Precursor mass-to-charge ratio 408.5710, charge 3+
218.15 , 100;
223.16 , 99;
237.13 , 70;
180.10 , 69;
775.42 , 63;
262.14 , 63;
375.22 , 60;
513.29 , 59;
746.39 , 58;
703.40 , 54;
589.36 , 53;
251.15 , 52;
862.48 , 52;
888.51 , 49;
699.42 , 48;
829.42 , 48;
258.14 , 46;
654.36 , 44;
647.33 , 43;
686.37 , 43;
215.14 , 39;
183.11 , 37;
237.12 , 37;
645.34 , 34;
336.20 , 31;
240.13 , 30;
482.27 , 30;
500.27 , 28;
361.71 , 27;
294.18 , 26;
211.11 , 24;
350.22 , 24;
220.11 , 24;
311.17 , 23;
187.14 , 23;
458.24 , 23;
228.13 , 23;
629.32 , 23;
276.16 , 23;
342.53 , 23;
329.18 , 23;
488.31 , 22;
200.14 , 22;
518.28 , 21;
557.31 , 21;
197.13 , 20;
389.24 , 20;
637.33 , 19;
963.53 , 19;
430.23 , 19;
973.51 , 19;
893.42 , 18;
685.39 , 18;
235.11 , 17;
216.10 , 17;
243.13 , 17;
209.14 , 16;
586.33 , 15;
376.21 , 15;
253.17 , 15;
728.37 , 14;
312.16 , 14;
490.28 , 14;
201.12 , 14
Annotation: 258.14: y2-H2O, 276.16: y2, 336.20: b3, 342.53: y8+++, 389.24: y3, 500.27: y4-H2O, 513.29: y8++, 518.28: y4, 629.32: y5-H2O, 647.33: y5, 775.42: y6, 888.51: y7
Best candidate: VVHIKEELEK [firm, 99%]
PTMs: none | Formula: C55H94N14O17 | Theoretical neutral mass: 1222.6921 Da | Matched intensity: 20% | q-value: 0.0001 | Organism: Chlorobaculum tepidum | Precursor neutral mass: 1222.691 Da | Order not fixed by the main ion series: E9-K10
Likely co-fragmented peptide: LNTLLDK/2 at m/z 408.75, with 228.13: b2, 262.14: y2, 329.18: b3, 375.22: y3, 488.31: y4, 589.36: y5, 703.40: y6

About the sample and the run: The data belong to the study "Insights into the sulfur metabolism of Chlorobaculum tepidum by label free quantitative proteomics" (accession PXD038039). Organism: Chlorobaculum tepidum TLS. Experimental condition: material: whole cell lysate; time: 20 hours post incubation. The protein sample was treated with trypsin for digestion. Fragmented by HCD.